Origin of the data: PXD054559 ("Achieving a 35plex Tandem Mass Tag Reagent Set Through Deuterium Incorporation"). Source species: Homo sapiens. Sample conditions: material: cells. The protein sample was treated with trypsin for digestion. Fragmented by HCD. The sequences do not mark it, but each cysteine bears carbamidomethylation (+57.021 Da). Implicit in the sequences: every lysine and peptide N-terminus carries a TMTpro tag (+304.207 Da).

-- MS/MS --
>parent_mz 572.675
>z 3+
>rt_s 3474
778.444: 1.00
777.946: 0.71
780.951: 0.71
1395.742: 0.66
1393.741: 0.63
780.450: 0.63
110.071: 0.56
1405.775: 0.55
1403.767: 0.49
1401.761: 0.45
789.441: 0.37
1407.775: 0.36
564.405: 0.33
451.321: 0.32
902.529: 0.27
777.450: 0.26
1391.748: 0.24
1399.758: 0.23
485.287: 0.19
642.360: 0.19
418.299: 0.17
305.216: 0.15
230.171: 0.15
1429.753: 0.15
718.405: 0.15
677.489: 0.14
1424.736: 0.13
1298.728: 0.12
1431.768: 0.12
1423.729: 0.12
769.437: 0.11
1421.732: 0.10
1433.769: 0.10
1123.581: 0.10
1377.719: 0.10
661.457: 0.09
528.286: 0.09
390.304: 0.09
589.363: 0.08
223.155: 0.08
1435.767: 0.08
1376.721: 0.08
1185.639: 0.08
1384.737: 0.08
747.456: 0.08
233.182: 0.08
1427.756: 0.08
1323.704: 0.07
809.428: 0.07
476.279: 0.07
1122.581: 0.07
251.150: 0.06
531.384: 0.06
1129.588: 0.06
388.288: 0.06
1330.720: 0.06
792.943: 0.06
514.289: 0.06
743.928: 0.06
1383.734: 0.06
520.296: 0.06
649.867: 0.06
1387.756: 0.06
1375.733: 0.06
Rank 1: LLSESAQPLK plus a sodium ion in place of a proton (+21.982 Da), site not determined
Assignment confidence: possible, 40%
Precursor neutral mass: 1715.003 Da
Fragment assignments:
y(2)	564.405
y(1)	451.321
b(1)	418.299
intact tag	305.216
y(9)	1298.728
b(4)	769.437
y(3)	661.457
a(1)	390.304
y(8)	1185.639
b(2)	531.384
y(9)++	649.867